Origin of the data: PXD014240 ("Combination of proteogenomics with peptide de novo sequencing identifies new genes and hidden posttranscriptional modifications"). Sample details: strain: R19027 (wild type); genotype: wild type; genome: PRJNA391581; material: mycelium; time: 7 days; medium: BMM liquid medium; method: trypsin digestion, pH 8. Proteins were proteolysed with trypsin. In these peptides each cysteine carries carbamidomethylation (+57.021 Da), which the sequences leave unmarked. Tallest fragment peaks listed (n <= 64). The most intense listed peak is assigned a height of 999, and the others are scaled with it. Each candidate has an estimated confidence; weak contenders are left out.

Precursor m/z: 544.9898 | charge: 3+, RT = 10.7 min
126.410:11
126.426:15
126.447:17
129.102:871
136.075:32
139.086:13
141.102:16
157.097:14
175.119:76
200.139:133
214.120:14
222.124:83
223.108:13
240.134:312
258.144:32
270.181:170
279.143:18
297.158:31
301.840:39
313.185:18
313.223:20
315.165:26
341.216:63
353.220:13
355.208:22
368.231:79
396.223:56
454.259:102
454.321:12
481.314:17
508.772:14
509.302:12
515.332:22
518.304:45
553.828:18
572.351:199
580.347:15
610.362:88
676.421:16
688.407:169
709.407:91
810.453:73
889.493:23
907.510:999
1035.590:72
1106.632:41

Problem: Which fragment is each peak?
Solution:
129.102 → internal-GV-CO
157.097 → internal-GV
175.119 → y1
200.139 → internal-AK
240.134 → b2-H2O
258.144 → b2
270.181 → internal-GVL
297.158 → b3-H2O
313.223 → internal-LAK
315.165 → b3
341.216 → internal-NII
355.208 → y6++
396.223 → b4-H2O
454.259 → y8++
509.302 → b5-H2O
515.332 → y4
518.304 → y9++
553.828 → y10++
572.351 → y5
580.347 → b6-H2O
610.362 → y11++
688.407 → y13++
709.407 → y6
810.453 → y7
889.493 → y8-H2O
907.510 → y8
1035.590 → y9
1106.632 → y10

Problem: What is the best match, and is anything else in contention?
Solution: EKGVLAKPTHGNIIR
Confidence: 99%
Next best: -

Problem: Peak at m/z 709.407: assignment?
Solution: Peak m/z 709.407 -> y6: the last 6 residues (HGNIIR), charge 1+.

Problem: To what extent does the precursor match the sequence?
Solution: Since the calculated m/z is 544.9897, the error works out to +0.3 ppm.

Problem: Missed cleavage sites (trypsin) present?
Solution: 1, on the C-terminal side of K2.